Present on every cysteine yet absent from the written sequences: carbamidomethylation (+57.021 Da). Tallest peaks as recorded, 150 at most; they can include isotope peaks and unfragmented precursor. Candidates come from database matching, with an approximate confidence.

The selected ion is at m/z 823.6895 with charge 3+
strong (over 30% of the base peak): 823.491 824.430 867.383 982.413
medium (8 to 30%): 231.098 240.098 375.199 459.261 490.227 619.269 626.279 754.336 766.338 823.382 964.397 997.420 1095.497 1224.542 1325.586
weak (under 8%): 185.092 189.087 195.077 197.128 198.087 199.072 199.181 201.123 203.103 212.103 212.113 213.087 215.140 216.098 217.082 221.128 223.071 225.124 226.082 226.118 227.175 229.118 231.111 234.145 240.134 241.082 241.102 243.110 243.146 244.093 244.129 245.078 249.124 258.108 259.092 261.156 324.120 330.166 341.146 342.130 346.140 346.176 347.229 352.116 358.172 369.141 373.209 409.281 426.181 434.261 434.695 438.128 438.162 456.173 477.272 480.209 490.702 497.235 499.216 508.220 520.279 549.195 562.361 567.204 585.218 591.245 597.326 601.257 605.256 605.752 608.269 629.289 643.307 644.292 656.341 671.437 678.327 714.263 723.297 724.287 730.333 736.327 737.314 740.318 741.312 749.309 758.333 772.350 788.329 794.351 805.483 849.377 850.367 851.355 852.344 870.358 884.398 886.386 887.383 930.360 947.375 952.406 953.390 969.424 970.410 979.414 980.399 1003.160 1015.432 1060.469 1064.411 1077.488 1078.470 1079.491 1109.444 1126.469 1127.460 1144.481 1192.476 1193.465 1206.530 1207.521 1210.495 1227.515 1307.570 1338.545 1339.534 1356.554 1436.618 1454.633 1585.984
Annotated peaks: y2 = 261.156, y3 = 375.199, y4 = 490.227, y5 = 619.269, y6 = 766.338, y7 = 867.383, y8 = 982.413, y9 = 1095.497, y10 = 1224.542, y11 = 1325.586, y12 = 1454.633, b2 = 258.108, b5 = 644.292, b6 = 772.350, b7 = 886.386, b8 = 1015.432, b8++ = 508.220, b9 = 1144.481, y2-H2O = 243.146, y2-NH3 = 244.129, y3-NH3 = 358.172, y5-H2O = 601.257, y6-NH3 = 749.309, y7-NH3 = 850.367, y8-H2O = 964.397, y9-H2O = 1077.488, y9-NH3 = 1078.470, y10-H2O = 1206.530, y10-NH3 = 1207.521, y11-H2O = 1307.570, y12-H2O = 1436.618, b2-H2O = 240.098, b2-NH3 = 241.082, b3-H2O = 369.141, b4-H2O = 497.235, b4-H2O++ = 249.124, b5-H2O = 626.279, b6-H2O = 754.336, b7-H2O++ = 434.695, b8-H2O = 997.420, b8-H2O++ = 499.216, b9-H2O = 1126.469, b10-H2O = 1227.515, b11-H2O = 1356.554, DT-CO internal = 189.087, DT-H2O internal = 199.072, LD-CO internal = 201.123, ET-CO internal = 203.103, ET-H2O internal = 213.087, NE-CO internal = 216.098, DT internal = 217.082, NE-H2O internal = 226.082, LD internal = 229.118, ET internal = 231.098, QN internal = 243.110, NE internal = 244.093, ED internal = 245.078, EE internal = 259.092, LDT internal = 330.166, b2-H2O 13C = 241.102
First choice: EQEKEQNEETELDTFEDNNK [0.99]
Modified residues: none; Calculated mass: 2468.0463 Da; Mass error: +0.1 ppm; Share of listed intensity explained: 51%; Bond coverage: 15 of 19; Taxon: Saccharomyces cerevisiae; Neutral mass: 2468.047 Da

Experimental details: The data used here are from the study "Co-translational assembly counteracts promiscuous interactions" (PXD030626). This sample is of Saccharomyces cerevisiae origin. The sample: material: affinity pull-down eluate. Digest: trypsin. The measurements were made on Orbitrap Fusion Lumos. These are deconvoluted peaks, so an ion of higher charge, the precursor included, can appear at its 1+ m/z.